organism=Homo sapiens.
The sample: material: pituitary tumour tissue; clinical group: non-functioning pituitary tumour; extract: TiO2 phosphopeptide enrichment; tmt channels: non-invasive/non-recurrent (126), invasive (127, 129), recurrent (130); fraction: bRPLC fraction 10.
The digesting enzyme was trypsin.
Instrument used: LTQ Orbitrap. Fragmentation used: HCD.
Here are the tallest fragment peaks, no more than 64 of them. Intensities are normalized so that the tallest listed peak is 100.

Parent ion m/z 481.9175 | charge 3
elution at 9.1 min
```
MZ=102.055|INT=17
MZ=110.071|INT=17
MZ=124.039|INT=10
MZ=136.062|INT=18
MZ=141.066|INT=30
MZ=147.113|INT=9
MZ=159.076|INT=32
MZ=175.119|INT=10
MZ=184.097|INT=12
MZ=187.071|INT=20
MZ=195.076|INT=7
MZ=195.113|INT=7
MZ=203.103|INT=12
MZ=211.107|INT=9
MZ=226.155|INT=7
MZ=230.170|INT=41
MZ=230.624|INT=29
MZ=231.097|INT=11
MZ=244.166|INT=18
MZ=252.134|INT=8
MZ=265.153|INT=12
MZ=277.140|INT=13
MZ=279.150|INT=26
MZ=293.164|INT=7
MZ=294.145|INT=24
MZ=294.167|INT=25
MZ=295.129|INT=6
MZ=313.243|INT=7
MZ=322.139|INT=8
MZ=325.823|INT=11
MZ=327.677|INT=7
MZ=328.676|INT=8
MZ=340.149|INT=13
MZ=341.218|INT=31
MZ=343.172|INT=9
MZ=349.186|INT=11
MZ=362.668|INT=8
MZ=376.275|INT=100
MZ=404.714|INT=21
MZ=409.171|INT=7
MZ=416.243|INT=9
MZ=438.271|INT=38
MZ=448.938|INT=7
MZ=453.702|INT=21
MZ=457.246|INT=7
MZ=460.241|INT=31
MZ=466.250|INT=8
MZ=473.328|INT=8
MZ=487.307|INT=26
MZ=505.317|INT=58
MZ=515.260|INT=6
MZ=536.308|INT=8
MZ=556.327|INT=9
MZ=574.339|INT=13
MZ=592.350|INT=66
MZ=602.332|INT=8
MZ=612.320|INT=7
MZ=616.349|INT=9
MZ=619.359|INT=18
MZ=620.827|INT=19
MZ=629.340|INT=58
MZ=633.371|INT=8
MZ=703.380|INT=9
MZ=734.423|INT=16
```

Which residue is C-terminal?
Lysine, symbol K.

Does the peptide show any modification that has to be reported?
Yes, it is modified: a TMT 6/10/11-plex tag on K11.

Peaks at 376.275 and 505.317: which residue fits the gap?
The residue mass of glutamate (E) is 129.043, which matches the gap of 129.042.

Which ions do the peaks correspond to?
{"376.275": "y1 +K[TMT6plex]", "505.317": "y2 +E", "619.359": "y3 +N", "536.308": "y7^2+", "629.340": "y9^2+ +GE", "187.071": "b2 +GE", "487.307": "y2-H2O", "602.332": "y3-NH3", "620.827": "y9-NH3^2+", "159.076": "a2", "343.172": "int(GER)", "102.055": "imm(E)", "230.170": "intact tag"}

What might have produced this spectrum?
GEGERPAQNEK[TMT6plex]
Estimated confidence: secure, 99%
Other contenders: none